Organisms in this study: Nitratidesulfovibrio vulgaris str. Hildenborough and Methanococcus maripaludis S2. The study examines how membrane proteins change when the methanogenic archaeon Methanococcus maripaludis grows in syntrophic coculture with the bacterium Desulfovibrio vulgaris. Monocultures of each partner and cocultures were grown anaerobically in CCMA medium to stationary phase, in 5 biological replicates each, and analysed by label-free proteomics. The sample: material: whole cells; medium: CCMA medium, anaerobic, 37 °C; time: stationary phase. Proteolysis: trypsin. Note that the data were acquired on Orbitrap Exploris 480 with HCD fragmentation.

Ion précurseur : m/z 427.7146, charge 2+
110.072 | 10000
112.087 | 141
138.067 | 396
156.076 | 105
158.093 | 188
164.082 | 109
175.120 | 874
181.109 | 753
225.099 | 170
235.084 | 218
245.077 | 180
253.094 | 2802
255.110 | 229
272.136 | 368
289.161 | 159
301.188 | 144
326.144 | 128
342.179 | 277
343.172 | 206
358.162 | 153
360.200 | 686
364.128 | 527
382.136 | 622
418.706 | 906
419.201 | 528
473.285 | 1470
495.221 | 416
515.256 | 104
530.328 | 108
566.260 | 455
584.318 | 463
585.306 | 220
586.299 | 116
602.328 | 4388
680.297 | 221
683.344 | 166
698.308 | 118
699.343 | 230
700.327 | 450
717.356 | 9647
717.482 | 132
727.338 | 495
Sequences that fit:
1. HDELANR (confidence 98%)
Formula: C34H55N13O13
Theoretical neutral mass: 853.4042 Da
Bonds covered: 6 of 6
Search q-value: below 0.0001
Measured neutral mass: 853.415 Da
Order not shown by the fragments: none
Peak assignments: 175.120 is y(1), 289.161 is y(2), 360.200 is y(3), 473.285 is y(4), 602.328 is y(5), 717.356 is y(6), 253.094 is b(2), 382.136 is b(3), 495.221 is b(4), 566.260 is b(5), 680.297 is b(6), 158.093 is y(1)-NH3, 272.136 is y(2)-NH3, 343.172 is y(3)-NH3, 584.318 is y(5)-H2O, 585.306 is y(5)-NH3, 699.343 is y(6)-H2O, 700.327 is y(6)-NH3, 235.084 is b(2)-H2O, 364.128 is b(3)-H2O, 225.099 is a(2), 418.706 is parent-H2O++, 419.201 is parent-NH3++, 245.077 is int(DE), 358.162 is int(DEL), 110.072 is immonium H, 112.087 is immonium R-NH3